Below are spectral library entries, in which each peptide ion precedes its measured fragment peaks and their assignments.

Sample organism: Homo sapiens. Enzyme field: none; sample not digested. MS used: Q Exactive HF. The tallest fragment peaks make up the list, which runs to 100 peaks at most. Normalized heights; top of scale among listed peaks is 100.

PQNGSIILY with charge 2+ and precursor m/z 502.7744
70.0656	6	P immonium
72.0814	12	?
73.0473	2	?
73.0654	1	?
74.0603	1	?
84.0448	1	Q-NH3 immonium
84.0807	1	?
86.0968	100	L/I immonium
87.0445	6	?
89.0601	79	?
91.0579	4	?
101.0714	2	Q immonium
104.0711	1	?
115.0869	1	?
120.0809	5	?
123.0439	1	?
129.1021	2	?
130.0860	1	?
131.0700	2	?
133.0858	57	?
136.0755	24	Y immonium
147.0428	1	?
147.1121	1	?
149.0446	9	?
165.0543	18	?
167.0422	2	?
167.0552	19	?
175.0969	2	?
177.1119	12	?
182.0809	35	y1
198.1231	1	a2
199.1802	2	?
221.0848	1	?
221.1380	2	?
226.1182	9	b2
227.1752	2	?
235.1430	1	?
239.0944	6	?
243.1451	2	?
256.1284	1	?
263.1376	3	?
268.1628	1	?
269.1125	1	?
281.0497	4	?
295.1646	10	y2
295.1948	1	?
299.0610	42	?
340.1601	4	b3
344.9756	9	?
354.1753	2	?
359.0279	7	?
372.1863	1	NGSI internal
397.1810	3	b4
415.0359	12	?
424.1322	1	?
431.2272	2	?
449.1767	2	?
466.2059	4	b5-H2O
467.1892	3	b5-NH3
468.2441	2	?
468.8703	2	?
483.2246	1	?
484.2160	5	b5
486.8755	5	?
551.2960	1	?
562.2626	4	?
569.3024	3	a6
579.2866	11	b6-H2O
580.2770	7	b6-NH3
597.2971	9	b6
609.2831	2	?
675.3493	2	?
682.3918	3	a7
692.3762	2	b7-H2O
693.3561	4	b7-NH3
710.3804	5	b7
Confidence: almost certain, 99%

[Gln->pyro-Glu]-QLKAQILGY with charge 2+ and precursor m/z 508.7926
71.0855	3	?
72.0811	13	?
73.0472	2	?
73.9332	3	?
74.0604	3	?
84.0446	5	a1
84.0810	11	K-NH3 immonium
86.0602	4	?
86.0966	100	L/I immonium
87.0441	6	?
89.0599	4	?
91.0572	10	?
92.0565	3	?
93.4955	2	?
101.0711	4	Q immonium
102.0549	4	?
103.0390	4	?
104.0704	2	?
113.0760	2	?
120.0806	11	?
129.0655	3	?
129.1019	13	?
131.0697	3	?
136.0751	36	Y immonium
147.0650	3	?
157.1329	6	?
165.0535	19	?
166.0599	2	?
166.0856	4	?
172.1318	4	?
173.8529	2	?
182.0803	65	y1
185.1272	6	?
193.0963	25	?
199.1791	8	IL-CO internal
200.1018	5	AQ internal
213.1596	3	?
221.0896	4	y2-H2O
227.1736	3	IL internal
239.1011	44	y2
284.7940	2	?
313.1853	4	AQI internal
344.8838	2	?
352.1840	4	y3
378.1916	4	?
384.7451	3	?
396.2597	2	a4
403.9797	5	?
406.2418	5	b4-H2O
411.1868	3	?
414.8875	3	?
415.8726	4	?
416.8630	3	?
417.8537	3	?
419.9937	6	?
420.9910	9	?
421.9903	19	?
422.9883	6	?
424.2524	7	b4
431.8939	3	?
433.8865	3	?
434.8773	3	?
441.2804	3	LKAQ internal
463.2199	3	?
464.2511	3	?
466.2989	8	?
481.2768	3	?
537.3348	5	?
552.3093	8	b5
554.3627	4	?
566.3591	2	?
637.3983	8	a6
665.3951	20	b6
666.3889	5	b6 iso1
668.3336	2	?
778.4690	3	b7
830.4005	5	?
857.3459	3	?
Confidence: almost certain, 99%

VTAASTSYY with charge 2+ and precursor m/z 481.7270
70.0653	23	?
72.0810	28	V immonium
74.0603	6	T immonium
84.0445	6	?
84.0808	14	?
86.0964	34	?
87.0552	3	?
88.6782	2	?
91.0539	2	?
100.0756	2	?
101.0709	4	?
102.0547	3	?
104.0702	6	?
110.0712	4	?
111.1167	2	?
115.0860	4	?
119.0490	3	?
120.0800	9	?
122.0809	9	?
126.1585	2	?
129.0538	2	?
129.0652	3	?
129.1015	14	?
129.2406	2	?
132.1012	3	?
136.0749	100	Y immonium
143.0806	2	?
143.1171	7	?
147.0433	2	?
147.0752	3	?
148.2232	2	?
157.1327	19	?
165.0536	30	?
171.0750	2	?
171.1120	4	?
173.1274	6	a2
182.0801	45	y1
183.1115	4	b2-H2O
183.1490	2	?
185.1272	19	?
189.0864	2	?
201.1220	8	b2
202.0799	2	?
212.1030	2	?
223.1060	5	?
226.1186	2	TAA-H2O internal
228.7269	2	?
244.1291	2	TAA internal
244.1645	2	a3
251.1005	3	?
254.1477	4	b3-H2O
272.0862	2	?
272.1588	3	b3
296.1201	2	?
313.1480	3	?
320.1209	3	?
323.1694	6	?
332.1923	4	?
334.1395	2	?
341.1790	3	?
341.2163	6	?
343.1943	2	b4
345.1423	8	y2
359.1216	3	?
360.1249	9	?
396.1872	2	?
412.2197	2	b5-H2O
430.2315	2	b5
461.2278	2	?
463.7771	2	?
564.2806	2	?
566.3210	4	?
577.3080	4	?
579.7362	2	?
663.3768	14	?
777.4651	2	?
793.3718	5	?
Confidence: almost certain, 99%